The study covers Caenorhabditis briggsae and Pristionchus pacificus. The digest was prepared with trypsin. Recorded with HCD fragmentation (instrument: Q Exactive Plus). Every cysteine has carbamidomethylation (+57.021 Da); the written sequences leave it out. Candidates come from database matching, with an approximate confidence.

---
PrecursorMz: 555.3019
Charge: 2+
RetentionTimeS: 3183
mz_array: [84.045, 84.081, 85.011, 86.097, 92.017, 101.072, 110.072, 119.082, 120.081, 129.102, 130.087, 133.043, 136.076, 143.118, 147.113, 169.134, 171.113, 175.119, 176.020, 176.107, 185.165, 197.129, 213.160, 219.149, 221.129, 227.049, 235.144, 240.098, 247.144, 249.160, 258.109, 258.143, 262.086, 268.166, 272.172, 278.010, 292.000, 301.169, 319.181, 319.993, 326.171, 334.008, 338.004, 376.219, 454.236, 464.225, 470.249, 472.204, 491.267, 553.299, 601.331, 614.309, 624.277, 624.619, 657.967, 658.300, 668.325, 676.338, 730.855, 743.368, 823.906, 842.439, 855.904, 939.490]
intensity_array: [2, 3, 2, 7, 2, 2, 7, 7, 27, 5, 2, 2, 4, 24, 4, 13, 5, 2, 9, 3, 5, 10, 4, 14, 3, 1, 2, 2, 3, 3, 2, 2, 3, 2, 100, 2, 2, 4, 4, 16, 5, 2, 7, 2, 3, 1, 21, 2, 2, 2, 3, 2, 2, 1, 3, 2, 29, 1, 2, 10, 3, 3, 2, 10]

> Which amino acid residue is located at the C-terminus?
Arginine [R].

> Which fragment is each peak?
175.119 → y1 +R
272.172 → y2 +P
743.368 → y6
842.439 → y7 +V
939.490 → y8 +P
470.249 → y8++
171.113 → b2 +GI
268.166 → b3 +P
143.118 → a2
169.134 → internal PV-CO
197.129 → internal PV
240.098 → internal EQ-H2O
258.109 → internal EQ
326.171 → internal PVE
472.204 → internal EQVD
553.299 → internal PVEQV
668.325 → internal PVEQVD
84.045 → imm E-H2O
86.097 → imm L/I
101.072 → imm Q

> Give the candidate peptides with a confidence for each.
GIPVEQVDPR
Probability: 98%

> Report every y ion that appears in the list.
y1, y2, y6, y7 and y8.

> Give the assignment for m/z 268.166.
At m/z 268.166: b3, corresponding to the first 3 residues (GIP), charge 1+.

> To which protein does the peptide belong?
Sodium/potassium-transporting ATPase subunit alpha (WBGene00102400, A0A2A6CRG1, Pristionchus pacificus), residues 641 to 650.

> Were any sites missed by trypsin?
No, none.